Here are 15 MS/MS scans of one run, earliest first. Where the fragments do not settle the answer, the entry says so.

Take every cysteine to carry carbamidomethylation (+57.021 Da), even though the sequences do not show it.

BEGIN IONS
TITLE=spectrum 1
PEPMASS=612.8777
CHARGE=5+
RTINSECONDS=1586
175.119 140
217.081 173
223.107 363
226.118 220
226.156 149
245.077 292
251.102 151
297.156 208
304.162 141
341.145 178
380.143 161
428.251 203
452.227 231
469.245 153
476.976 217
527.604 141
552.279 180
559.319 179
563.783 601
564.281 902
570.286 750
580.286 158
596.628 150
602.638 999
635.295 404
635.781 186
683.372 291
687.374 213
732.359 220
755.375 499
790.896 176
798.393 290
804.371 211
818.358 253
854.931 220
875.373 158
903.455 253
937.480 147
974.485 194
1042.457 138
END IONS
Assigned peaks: 226.118 b4-H2O^2+, 226.156 b2, 297.156 int. PGAA, 341.145 int. PDQ, 469.245 b4, 552.279 b5-H2O, 570.286 b5, 635.295 y18^3+, 683.372 b6, 755.375 y14-H3PO4^2+, 790.896 y15-H3PO4^2+, 798.393 b7, 804.371 y14^2+, 854.931 y17-H3PO4^2+, 903.455 y18-H3PO4^2+, 1042.457 b9
Suggested sequence: KPDQTLDEDDPGAAPLKGSGT(ph)HMNDKDK (weak, 50%); alternatively KPDQTLDEDDPGAAPLKGS(ph)GTHMNDKDK (very weak, 35%)
From protein: Basigin (Bsg, P18572)

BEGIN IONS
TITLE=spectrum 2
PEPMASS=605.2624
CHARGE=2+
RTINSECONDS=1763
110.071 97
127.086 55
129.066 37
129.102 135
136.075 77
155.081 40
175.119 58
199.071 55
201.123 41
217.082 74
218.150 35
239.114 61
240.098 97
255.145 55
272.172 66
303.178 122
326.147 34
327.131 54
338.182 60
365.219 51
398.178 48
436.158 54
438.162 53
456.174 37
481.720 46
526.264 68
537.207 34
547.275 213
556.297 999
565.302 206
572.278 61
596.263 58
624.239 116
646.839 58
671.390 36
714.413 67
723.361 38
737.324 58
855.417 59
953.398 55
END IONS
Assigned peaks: 110.071 imm(H), 201.123 y2-H3PO4, 239.114 b2-H2O, 240.098 b2-NH3, 326.147 b3-H2O, 327.131 b3-NH3, 338.182 y3-H3PO4, 436.158 y3, 456.174 b4-NH3, 526.264 y5-H3PO4, 537.207 y4, 624.239 y5, 737.324 y6, 855.417 y8-H3PO4, 953.398 y8
Suggested sequence: QQSEISTHS(ph)I (very strong, 98%)
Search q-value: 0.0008
From protein: Ras GTPase-activating protein 3 (Rasa3, Q60790)

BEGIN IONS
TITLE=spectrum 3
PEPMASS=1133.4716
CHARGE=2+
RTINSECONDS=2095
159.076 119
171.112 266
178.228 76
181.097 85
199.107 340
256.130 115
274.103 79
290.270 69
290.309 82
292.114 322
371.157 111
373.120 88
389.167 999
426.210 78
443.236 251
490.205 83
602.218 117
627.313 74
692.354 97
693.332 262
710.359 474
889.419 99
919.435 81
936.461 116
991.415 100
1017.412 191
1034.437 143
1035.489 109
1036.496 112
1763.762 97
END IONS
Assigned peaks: 159.076 int. SA, 171.112 int. PT-CO, 181.097 int. PT-H2O, 199.107 int. PT, 256.130 int. PTG, 274.103 y3-H2O, 292.114 y3, 371.157 y4-H2O, 373.120 int. PDC, 389.167 y4, 426.210 b4-NH3, 443.236 b4, 710.359 b7-H3PO4, 936.461 b9-H3PO4, 1017.412 b9-NH3, 1034.437 b9
Suggested sequence: QSARPST(ph)PEPDCTQLEPTGD (moderate, 75%); alternatively QSARPS(ph)TPEPDCTQLEPTGD (very weak, 15%)
From protein: TBC1 domain family member 1 (Tbc1d1, Q60949)

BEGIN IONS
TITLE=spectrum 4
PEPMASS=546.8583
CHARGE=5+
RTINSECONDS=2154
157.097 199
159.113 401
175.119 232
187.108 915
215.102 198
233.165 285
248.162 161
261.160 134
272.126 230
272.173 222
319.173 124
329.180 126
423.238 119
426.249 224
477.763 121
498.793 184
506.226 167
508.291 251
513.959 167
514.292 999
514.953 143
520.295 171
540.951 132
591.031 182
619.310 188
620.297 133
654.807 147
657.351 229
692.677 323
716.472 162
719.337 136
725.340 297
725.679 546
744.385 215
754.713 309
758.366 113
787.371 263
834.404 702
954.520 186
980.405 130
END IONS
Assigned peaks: 157.097 b2, 175.119 y1, 272.126 b3, 329.180 y5^2+, 423.238 y3, 477.763 y8^2+, 657.351 y5, 725.340 y18^3+, 725.679 y18^3+ iso1, 744.385 y6, 758.366 y19^3+, 787.371 y20^3+, 954.520 y8
Suggested sequence: GVDVSVGSQHEDRKDS(ph)PISPHFTR (weak, 55%); alternatively GVDVS(ph)VGSQHEDRKDSPISPHFTR (very weak, 20%); alternatively GVDVSVGS(ph)QHEDRKDSPISPHFTR (very weak, 15%)
From protein: Lipopolysaccharide-responsive and beige-like anchor protein (Lrba, Q9ESE1)

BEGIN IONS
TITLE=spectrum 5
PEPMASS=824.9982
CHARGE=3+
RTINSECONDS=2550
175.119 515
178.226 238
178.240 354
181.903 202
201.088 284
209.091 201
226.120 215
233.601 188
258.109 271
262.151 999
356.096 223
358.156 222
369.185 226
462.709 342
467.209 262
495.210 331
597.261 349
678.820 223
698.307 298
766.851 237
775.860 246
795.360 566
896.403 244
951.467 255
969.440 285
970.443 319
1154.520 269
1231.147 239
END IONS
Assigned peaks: 175.119 y1, 226.120 int. PQ, 262.151 y2, 462.709 b8^2+, 495.210 b4, 597.261 y5, 698.307 y6, 795.360 y7
Suggested sequence: GYHHPQGFLEDDDS(ph)PTGYDSR (strong, 90%)
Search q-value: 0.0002
From protein: Voltage-dependent L-type calcium channel subunit alpha-1D (Cacna1d, Q99246)

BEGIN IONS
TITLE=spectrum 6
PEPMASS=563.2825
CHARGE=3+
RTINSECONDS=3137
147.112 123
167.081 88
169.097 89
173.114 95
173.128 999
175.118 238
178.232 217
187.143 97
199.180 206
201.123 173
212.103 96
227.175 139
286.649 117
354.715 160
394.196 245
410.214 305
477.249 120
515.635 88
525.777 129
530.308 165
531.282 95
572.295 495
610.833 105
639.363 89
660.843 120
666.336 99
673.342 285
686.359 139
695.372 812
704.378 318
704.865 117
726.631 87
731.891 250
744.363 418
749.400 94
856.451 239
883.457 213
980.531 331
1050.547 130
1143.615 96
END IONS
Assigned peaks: 173.128 a2, 175.118 y1, 201.123 b2, 212.103 int. PN, 286.649 y4^2+, 572.295 y4, 673.342 y5, 695.372 y12-H3PO4^2+, 744.363 y12^2+, 980.531 y8
Suggested sequence: SLPSRS(ph)PPITPNWR (moderate, 75%); alternatively SLPS(ph)RSPPITPNWR (very weak, 15%)
From protein: Tyrosine-protein phosphatase non-receptor type 3 (Ptpn3, A2ALK8)

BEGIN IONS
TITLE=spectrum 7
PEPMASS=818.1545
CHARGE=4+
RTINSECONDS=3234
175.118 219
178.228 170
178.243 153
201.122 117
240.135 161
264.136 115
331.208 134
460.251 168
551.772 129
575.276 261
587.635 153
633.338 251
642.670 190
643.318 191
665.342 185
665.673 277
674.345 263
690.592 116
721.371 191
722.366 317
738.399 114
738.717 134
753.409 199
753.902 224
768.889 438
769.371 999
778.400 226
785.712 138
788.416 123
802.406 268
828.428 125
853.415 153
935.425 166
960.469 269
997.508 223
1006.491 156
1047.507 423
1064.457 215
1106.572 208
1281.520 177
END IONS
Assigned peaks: 175.118 y1, 331.208 y3, 460.251 y4, 575.276 y5, 674.345 y6, 753.409 b14-H3PO4^2+, 802.406 y7, 960.469 y9, 1047.507 y10, 1106.572 b21-H3PO4^2+
Suggested sequence: GS(ph)PTRPNPPVRNLHQSGFSLSGTQVDEGVR (moderate, 70%); alternatively GSPT(ph)RPNPPVRNLHQSGFSLSGTQVDEGVR (very weak, 10%); alternatively another sequence or form (very weak, 20%)
From protein: Dihydropyrimidinase-related protein 3 (Dpysl3, Q62188)

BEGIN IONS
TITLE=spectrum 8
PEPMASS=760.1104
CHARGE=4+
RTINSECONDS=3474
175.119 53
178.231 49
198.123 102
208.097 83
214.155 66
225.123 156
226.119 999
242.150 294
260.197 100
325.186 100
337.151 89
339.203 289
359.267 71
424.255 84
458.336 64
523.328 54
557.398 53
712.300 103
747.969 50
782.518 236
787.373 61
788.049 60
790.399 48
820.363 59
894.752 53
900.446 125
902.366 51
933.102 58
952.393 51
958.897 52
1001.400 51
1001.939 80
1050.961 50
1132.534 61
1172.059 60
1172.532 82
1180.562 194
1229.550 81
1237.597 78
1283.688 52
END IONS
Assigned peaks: 214.155 a2, 225.123 b2-NH3, 242.150 b2, 260.197 y2, 325.186 int. PQV, 339.203 b3, 359.267 y3, 424.255 int. PQVV, 458.336 y4, 523.328 int. PQVVV, 557.398 y5, 782.518 y7, 1180.562 y21-H3PO4^2+, 1229.550 y21^2+, 1283.688 y11
Suggested sequence: IQPQLPDEDGNHS(ph)DKEDEQPQVVVLK (strong, 90%)
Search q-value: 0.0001
From protein: Uncharacterized protein KIAA1143 homolog (Q8K039)

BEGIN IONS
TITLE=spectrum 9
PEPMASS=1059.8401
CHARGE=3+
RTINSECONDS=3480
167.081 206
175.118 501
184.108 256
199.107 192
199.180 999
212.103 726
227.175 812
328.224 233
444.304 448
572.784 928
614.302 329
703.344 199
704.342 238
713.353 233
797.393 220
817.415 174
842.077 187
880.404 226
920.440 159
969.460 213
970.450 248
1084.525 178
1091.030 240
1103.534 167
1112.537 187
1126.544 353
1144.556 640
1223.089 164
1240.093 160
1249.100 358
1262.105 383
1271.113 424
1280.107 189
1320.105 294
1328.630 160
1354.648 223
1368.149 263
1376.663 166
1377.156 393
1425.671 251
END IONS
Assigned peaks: 175.118 y1, 184.108 int. PN-CO, 199.107 int. TP, 199.180 a2, 212.103 int. PN, 227.175 b2, 328.224 b3, 444.304 y3, 572.784 y9^2+, 614.302 y10-H3PO4^2+, 713.353 y12-H3PO4^2+, 797.393 y14-H3PO4^2+, 817.415 y6, 1112.537 y21-H3PO4^2+, 1126.544 y9-H2O, 1144.556 y9, 1271.113 y24-H3PO4^2+, 1320.105 y24^2+, 1328.630 y11-H3PO4, 1376.663 y26-H3PO4^2+, 1377.156 y26-H3PO4^2+ iso1
Suggested sequence: LLTPNPGYGTQVGTSPAPTT(ph)PTEEEDLRR (strong, 85%); alternatively another sequence or form (very weak, 15%)
From protein: Mucolipin-1 (Mcoln1, Q99J21)

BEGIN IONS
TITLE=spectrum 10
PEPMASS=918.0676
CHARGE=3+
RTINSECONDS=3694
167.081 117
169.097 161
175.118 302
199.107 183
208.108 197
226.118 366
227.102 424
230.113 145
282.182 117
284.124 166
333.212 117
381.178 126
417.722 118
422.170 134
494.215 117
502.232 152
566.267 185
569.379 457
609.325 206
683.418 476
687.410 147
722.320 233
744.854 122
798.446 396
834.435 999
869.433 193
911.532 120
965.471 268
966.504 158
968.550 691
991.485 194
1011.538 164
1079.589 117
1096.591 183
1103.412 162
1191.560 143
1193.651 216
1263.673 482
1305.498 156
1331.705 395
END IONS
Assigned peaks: 169.097 int. PA, 175.118 y1, 226.118 int. PQ, 230.113 b2, 282.182 int. PAL, 284.124 b3-NH3, 566.267 b5, 569.379 y5, 683.418 y6, 722.320 b7-H3PO4, 798.446 y7, 869.433 y17-H3PO4^2+, 911.532 y8, 968.550 y9, 1079.589 y10-NH3, 1103.412 b10, 1193.651 y11, 1305.498 b12
Suggested sequence: TQAQHSS(ph)PGEMASS(ph)PQGLDNPALLR (weak, 55%); alternatively TQAQHSS(ph)PGEMAS(ph)SPQGLDNPALLR (very weak, 20%); alternatively TQAQHS(ph)SPGEMASS(ph)PQGLDNPALLR (very weak, 15%); alternatively TQAQHS(ph)SPGEMAS(ph)SPQGLDNPALLR (very weak, 5%)
From protein: Protein DDI1 homolog 2 (Ddi2, A2ADY9)

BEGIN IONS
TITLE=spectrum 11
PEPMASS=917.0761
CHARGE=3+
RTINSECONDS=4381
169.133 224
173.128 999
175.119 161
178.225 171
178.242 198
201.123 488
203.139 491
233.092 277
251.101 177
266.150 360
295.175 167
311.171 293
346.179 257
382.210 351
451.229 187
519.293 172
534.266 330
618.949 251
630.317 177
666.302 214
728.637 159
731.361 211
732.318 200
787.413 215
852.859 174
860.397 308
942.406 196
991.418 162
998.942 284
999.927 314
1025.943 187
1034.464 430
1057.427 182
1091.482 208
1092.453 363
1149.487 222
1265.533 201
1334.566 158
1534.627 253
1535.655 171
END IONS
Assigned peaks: 203.139 y2, 311.171 int. PVN, 382.210 int. PVNA, 630.317 b5, 731.361 b6, 732.318 b13^2+, 852.859 b16-H3PO4^2+, 860.397 b7, 991.418 b18-NH3^2+, 999.927 b18^2+, 1092.453 b20^2+, 1265.533 b23-NH3^2+, 1334.566 b12, 1534.627 b14
Suggested sequence: KDKEETEGNESSEATS(ph)PVNAIYSLA (moderate, 80%); alternatively KDKEETEGNESSEAT(ph)SPVNAIYSLA (very weak, 5%)
From protein: Neurofascin (Nfasc, Q810U3)

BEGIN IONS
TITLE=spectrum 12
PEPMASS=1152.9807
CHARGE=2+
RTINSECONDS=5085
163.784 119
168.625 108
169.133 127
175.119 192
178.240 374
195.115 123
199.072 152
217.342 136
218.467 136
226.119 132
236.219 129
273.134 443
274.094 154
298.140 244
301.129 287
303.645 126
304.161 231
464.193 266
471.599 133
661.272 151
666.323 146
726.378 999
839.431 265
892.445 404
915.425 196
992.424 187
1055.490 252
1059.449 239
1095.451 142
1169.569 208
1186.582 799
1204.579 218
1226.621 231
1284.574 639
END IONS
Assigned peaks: 175.119 y1, 195.115 int. PP, 226.119 int. PQ, 273.134 a2, 301.129 b2, 304.161 y2, 464.193 b3, 661.272 b5-H2O, 726.378 y6, 892.445 y8-H3PO4, 1059.449 y9-H3PO4
Suggested sequence: NWYQSMIPQS(ph)PS(ph)PPLDER (strong, 90%)
From protein: Phosphodiesterase (Pde4b, B1AWC9)

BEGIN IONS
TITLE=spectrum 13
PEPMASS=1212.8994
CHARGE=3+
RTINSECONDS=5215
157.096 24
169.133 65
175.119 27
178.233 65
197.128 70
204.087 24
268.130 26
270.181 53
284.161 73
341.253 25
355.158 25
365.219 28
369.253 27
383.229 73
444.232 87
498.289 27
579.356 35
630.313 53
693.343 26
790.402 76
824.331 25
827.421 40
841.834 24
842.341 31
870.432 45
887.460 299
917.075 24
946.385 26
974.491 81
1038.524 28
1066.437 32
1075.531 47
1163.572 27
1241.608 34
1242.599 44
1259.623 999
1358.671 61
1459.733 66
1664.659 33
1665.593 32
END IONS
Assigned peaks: 157.096 b2, 169.133 int. PV-CO, 175.119 y1, 197.128 int. PV, 270.181 b3, 284.161 int. SPV, 341.253 a4, 369.253 b4, 383.229 int. SPVV, 444.232 y9^2+, 498.289 b5, 630.313 y13^2+, 693.343 y7, 790.402 y8, 870.432 y9-NH3, 887.460 y9, 946.385 b9-H2O, 974.491 y10, 1038.524 b11-H3PO4, 1075.531 y11, 1241.608 y13-H2O, 1242.599 y13-NH3, 1259.623 y13, 1358.671 y14, 1459.733 y15, 1664.659 b17-H2O
Suggested sequence: VGLVEDS(ph)PSTAGDGDDSPVVSLTVPSTSPPSSSGLSR (weak, 60%); alternatively VGLVEDSPSTAGDGDDS(ph)PVVSLTVPSTSPPSSSGLSR (very weak, 15%); alternatively VGLVEDSPS(ph)TAGDGDDSPVVSLTVPSTSPPSSSGLSR (very weak, 5%); alternatively another sequence or form (very weak, 20%)
From protein: Phosphofurin acidic cluster sorting protein 1 (Pacs1, Q8K212)

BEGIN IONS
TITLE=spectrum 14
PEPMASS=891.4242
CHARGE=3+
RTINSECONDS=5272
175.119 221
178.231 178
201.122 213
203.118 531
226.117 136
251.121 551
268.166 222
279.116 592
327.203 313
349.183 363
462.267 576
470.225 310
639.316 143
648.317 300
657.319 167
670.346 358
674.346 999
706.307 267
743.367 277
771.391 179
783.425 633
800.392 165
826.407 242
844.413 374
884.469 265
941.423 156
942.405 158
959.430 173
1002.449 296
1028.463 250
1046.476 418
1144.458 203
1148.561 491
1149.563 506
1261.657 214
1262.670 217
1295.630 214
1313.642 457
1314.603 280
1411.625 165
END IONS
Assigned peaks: 175.119 y1, 201.122 int. VT, 251.121 a2, 268.166 int. IPG, 279.116 b2, 327.203 int. PTK, 349.183 y3, 462.267 y4, 470.225 int. PGLSD, 657.319 y6-NH3, 670.346 int. PTKIDD, 674.346 y6, 706.307 y13^2+, 743.367 y7-H3PO4, 844.413 y8-H3PO4, 942.405 y8, 959.430 y9-H3PO4, 1046.476 y10-H3PO4, 1144.458 y10, 1148.561 b10, 1149.563 b10 iso1, 1261.657 b11, 1262.670 b11 iso1, 1313.642 y13-H3PO4, 1411.625 y13
Suggested sequence: FMVTPTKIDDIPGLSDTS(ph)PDLSSR (strong, 90%)
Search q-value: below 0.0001

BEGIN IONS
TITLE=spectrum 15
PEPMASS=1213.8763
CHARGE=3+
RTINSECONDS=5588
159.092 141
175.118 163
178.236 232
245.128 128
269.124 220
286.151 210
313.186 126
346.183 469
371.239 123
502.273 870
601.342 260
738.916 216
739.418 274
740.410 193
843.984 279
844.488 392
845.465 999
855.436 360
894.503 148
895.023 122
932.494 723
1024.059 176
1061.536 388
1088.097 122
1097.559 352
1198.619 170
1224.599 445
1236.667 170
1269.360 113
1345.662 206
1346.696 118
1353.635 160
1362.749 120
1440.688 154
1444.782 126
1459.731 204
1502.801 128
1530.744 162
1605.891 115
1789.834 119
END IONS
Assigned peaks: 175.118 y1, 245.128 int. PF, 269.124 b2-NH3, 286.151 b2, 313.186 int. VGVG, 346.183 y3, 502.273 y5, 601.342 y6, 740.410 b6, 845.465 y8, 855.436 b7, 932.494 y9, 1061.536 y10, 1097.559 b9, 1198.619 b10, 1224.599 y11, 1345.662 b11, 1353.635 y12, 1440.688 y13, 1459.731 b12, 1530.744 b13, 1789.834 b16
Suggested sequence: ERPPFIDLETFNAGSDAGS(ph)DSEYESPFVGVGNR (moderate, 70%); alternatively ERPPFIDLETFNAGS(ph)DAGSDSEYESPFVGVGNR (very weak, 10%); alternatively ERPPFIDLETFNAGSDAGSDS(ph)EYESPFVGVGNR (very weak, 10%)
From protein: Zinc transporter ZIP3 (Slc39a3, Q99K24)

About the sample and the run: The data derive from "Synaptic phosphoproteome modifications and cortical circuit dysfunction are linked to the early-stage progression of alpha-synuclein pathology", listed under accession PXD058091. Species sampled: Mus musculus. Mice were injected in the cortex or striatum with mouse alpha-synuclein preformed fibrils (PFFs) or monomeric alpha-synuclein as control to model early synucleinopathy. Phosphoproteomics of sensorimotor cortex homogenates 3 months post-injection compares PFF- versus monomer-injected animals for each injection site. Cortex homogenized in ammonium bicarbonate with inhibitors, acetone precipitated, reduced/alkylated (iodoethanol), barocycler trypsin digestion, C18 desalting, PolyMAC phosphopeptide enrichment; nanoLC C18 160-min gradient, Orbitrap Fusion Lumos DDA HCD. Experimental condition: strain: C57; material: sensorimotor cortex homogenate; treatment: alpha-synuclein preformed fibrils; time: 3 months post-injection; extract: phosphopeptide enrichment (PolyMAC). The digest was prepared with trypsin. The peptide ions were fragmented by HCD; the mass spectrometer was Orbitrap Fusion Lumos.